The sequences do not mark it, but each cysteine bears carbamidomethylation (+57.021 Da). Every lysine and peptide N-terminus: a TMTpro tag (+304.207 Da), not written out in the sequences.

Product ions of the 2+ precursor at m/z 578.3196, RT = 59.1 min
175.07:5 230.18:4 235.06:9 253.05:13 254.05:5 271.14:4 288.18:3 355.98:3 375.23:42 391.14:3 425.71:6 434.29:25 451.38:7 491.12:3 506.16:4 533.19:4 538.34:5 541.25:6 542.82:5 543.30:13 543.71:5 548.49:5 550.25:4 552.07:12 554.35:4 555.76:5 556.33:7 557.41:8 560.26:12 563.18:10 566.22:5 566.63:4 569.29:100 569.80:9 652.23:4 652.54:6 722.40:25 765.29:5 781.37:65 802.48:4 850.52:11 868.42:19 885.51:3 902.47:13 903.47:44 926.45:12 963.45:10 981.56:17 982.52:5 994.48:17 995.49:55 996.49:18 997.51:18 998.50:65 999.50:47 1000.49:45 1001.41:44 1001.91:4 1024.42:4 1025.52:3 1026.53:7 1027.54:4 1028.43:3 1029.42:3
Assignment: EFAESLR
Certainty: 95%
Mods: only the fixed ones
Theoretical neutral mass: 1154.6256 Da
Explained intensity: 37%
Bond coverage: 5 of 6
From protein: Transcriptional regulator, TetR family (KY5_4154c, A0A291QC21)
Position in protein: 188-194
Neutral mass: 1154.625 Da
Residues the ladder does not order: F2-A3
Assignments:
y1	175.07
y2-NH3	271.14
y2	288.18
y3	375.23
b1	434.29
b2-H2O	563.18
prec-H2O^2+	569.29
b3	652.23
y6	722.40
b4	781.37
b5-H2O	850.52
b5	868.42
b6-H2O	963.45
b6	981.56
b6 iso1	982.52

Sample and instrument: Sampled organism(s): Streptomyces formicae. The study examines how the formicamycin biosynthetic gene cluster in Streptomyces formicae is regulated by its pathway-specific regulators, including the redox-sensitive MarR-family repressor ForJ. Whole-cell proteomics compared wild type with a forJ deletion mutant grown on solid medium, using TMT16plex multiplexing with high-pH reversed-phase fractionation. Sample conditions: material: whole-cell biomass; medium: SFM agar; time: 5 days growth. The proteins had been digested by trypsin. Instrument: Orbitrap Eclipse; fragmentation: CID. Expect fragment mass errors of up to 0.5 m/z.